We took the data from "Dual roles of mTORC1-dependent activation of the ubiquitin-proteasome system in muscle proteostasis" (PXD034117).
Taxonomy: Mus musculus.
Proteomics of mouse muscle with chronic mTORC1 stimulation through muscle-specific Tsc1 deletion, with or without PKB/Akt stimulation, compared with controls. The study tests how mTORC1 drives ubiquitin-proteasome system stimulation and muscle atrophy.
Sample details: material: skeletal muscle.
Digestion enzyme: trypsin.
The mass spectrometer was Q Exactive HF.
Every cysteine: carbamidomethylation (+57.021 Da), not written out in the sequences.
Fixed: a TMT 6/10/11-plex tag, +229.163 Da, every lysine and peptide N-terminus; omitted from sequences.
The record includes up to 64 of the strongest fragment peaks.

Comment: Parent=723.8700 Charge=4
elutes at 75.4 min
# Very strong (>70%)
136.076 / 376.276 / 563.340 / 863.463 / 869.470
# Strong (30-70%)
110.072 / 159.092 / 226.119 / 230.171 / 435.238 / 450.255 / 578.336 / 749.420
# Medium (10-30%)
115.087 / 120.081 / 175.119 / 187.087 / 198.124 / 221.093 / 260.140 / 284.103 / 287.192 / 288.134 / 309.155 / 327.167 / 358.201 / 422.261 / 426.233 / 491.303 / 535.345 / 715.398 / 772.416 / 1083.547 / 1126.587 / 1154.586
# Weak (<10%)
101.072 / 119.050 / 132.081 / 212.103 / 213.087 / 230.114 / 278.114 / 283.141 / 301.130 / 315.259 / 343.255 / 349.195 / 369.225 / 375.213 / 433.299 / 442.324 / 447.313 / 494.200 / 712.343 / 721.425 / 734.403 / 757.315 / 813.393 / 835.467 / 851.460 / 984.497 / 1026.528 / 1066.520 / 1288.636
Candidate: GYIWNYGAIPQTWEDPGHSDK - very strong
PTMs: only the fixed ones
Molecular formula: C128[13C]8H192N30[15N]2O38
Mass error: +7.8 ppm
Intensity explained: 88%
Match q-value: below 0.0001
Protein: Inorganic pyrophosphatase (Ppa1, Q9D819)
Position in protein: 89-109
Taxon: Mus musculus
Neutral mass: 2891.451 Da
Order not shown by the fragments: P10-E14
Interpreted peaks:
- 376.276: y1
- 491.303: y2
- 578.336: y3
- 715.398: y4
- 358.201: y4++
- 772.416: y5
- 869.470: y6
- 435.238: y6++
- 984.497: y7
- 813.393: y12++
- 287.192: b1
- 450.255: b2
- 563.340: b3
- 749.420: b4
- 863.463: b5
- 1026.528: b6
- 1083.547: b7
- 1154.586: b8
- 349.195: y4-H2O++
- 851.460: y6-H2O
- 426.233: y6-H2O++
- 1066.520: b7-NH3
- 422.261: a2
- 535.345: a3
- 721.425: a4
- 835.467: a5
- 1126.587: a8
- 198.124: internal PQ-CO
- 212.103: internal QT-H2O
- 213.087: internal DP
- 221.093: internal YG
- 226.119: internal PQ
- 230.114: internal QT
- 260.140: internal TW-CO
- 278.114: internal NY
- 288.134: internal TW
- 301.130: internal WN
- 309.155: internal PQT-H2O
- 327.167: internal PQT
- 494.200: internal PGHSD
- 757.315: internal PQTWED
- 101.072: Imm-Q
- 110.072: Imm-H
- 136.076: Imm-Y
- 159.092: Imm-W
- 230.171: tag ion